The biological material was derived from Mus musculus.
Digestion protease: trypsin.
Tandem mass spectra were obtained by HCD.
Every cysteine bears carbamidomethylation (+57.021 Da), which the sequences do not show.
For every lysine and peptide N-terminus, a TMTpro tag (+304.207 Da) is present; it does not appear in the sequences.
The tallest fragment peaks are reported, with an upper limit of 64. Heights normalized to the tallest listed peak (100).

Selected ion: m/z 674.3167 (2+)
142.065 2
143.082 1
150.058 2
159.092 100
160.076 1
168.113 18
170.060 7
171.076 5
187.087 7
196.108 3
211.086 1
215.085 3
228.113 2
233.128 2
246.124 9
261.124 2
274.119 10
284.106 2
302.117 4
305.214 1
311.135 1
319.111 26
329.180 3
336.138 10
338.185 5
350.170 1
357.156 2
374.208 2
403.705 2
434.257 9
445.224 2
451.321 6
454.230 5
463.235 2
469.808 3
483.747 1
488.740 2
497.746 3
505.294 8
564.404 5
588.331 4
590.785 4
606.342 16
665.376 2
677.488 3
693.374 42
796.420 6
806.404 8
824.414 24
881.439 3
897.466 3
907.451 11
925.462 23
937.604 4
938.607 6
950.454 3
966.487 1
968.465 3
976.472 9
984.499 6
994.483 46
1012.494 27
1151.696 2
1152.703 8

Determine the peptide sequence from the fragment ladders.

The neutral mass calculated from the precursor m/z 674.3167 and charge 2+ is 1346.619 Da.

The b-ion series, read from the N-terminus, with a start of 1.007 (one proton):
b1 434.257: +433.250 = E with the terminal +304.21
b2 505.294: +71.037 = A
b3 606.342: +101.048 = T
b4 693.374: +87.032 = S
b5 824.414: +131.040 = M
b6 925.462: +101.048 = T
b7 1012.494: +87.032 = S
Last b ion to MH+ minus water: 317.12 = a gap that fits M + W (order open)

Putting the steps together: EATSMTS[317.12 Da]. This is not a full sequence.

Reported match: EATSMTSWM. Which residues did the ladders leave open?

The gap of 317.12 is WM, calculated 317.120.
Calculated mass 1346.617 Da; observed 1346.619 Da.

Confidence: 99%
Assigned peaks:
mz,ion
150.058,y1+
159.092,imm(W)
246.124,SW-CO internal
274.119,SW internal
305.214,whole tag
336.138,y2+
434.257,b1+
505.294,b2+
588.331,b3-H2O+
606.342,b3+
665.376,a4+
693.374,b4+
796.420,a5+
806.404,b5-H2O+
824.414,b5+
897.466,a6+
907.451,b6-H2O+
925.462,b6+
984.499,a7+
994.483,b7-H2O+
1012.494,b7+